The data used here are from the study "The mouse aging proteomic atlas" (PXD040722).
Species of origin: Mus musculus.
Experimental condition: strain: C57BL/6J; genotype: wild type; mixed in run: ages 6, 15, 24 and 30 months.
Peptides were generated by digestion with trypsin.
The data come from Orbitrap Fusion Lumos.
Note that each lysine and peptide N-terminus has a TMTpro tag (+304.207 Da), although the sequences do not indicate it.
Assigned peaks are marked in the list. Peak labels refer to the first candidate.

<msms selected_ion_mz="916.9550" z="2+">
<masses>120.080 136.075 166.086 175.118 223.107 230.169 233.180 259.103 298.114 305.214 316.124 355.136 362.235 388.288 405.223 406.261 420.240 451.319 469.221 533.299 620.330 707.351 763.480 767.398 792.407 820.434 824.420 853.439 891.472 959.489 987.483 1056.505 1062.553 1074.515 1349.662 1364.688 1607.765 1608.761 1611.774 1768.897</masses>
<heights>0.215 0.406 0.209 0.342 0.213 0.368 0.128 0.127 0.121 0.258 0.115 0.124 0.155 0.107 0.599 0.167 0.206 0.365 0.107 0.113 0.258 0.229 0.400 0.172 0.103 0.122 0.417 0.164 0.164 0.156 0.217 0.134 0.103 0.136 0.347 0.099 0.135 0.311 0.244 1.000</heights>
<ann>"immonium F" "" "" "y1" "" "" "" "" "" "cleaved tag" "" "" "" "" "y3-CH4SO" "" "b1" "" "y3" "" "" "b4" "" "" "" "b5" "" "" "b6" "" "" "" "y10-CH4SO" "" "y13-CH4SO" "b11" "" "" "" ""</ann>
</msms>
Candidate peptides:
* DTGELASASLDFM[Oxidation]R (0.90)
Modified residues: oxidation on M13
Molecular formula: C71[13C]7H126N18[15N]2O28S
Share of listed intensity explained: 30%
Cleavages seen: 6 of 13
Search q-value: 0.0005
Protein match: Protein virilizer homolog (Virma, A2AIV2)
Protein positions: 1388-1401
Protein's organism: Mus musculus
Neutral mass: 1831.895 Da
Residues the ladder does not order: T2-E4, S7-D11, F12-M13